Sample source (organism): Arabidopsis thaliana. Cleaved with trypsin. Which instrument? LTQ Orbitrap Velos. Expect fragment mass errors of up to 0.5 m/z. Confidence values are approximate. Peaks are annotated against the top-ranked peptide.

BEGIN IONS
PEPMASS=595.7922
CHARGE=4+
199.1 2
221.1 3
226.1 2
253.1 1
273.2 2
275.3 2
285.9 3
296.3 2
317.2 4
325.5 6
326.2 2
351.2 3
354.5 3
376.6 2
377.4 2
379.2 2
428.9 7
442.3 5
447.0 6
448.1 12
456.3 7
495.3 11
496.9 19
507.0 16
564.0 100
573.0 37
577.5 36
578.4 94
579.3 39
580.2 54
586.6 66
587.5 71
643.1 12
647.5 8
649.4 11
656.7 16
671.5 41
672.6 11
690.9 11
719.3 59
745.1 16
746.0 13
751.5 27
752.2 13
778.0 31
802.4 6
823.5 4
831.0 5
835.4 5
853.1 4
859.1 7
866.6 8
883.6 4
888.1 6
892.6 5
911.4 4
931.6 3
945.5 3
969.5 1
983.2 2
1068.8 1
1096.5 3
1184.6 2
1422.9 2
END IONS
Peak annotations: 578.4 -> b20^3+, 719.3 -> y24^3+, 671.5 -> y13^2+, 573.0 -> y18^3+, 751.5 -> y25^3+, 496.9 -> y14^3+, 745.1 -> y14^2+, 656.7 -> b16^2+, 448.1 -> y13^3+, 649.4 -> y6, 495.3 -> y4, 647.5 -> b8-NH3 or b16-H2O^2+, 859.1 -> y18^2+, 325.5 -> y6^2+, 447.0 -> b12^2+, 835.4 -> b11, 892.6 -> b12, 883.6 -> y8, 1096.5 -> b14, 226.1 -> b2
Top candidate: KPPGGGLGGGGGM[Oxidation]GSEGKPHPGSNFK - 90%
Molecular formula: C101H158N32O33S; Mass error: +0.3 ppm; Bond coverage: 11 of 25; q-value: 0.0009; Order taken from the database: P3-G8, S15-E16, G17-K18, P19-H20, P21-G22, S23-K26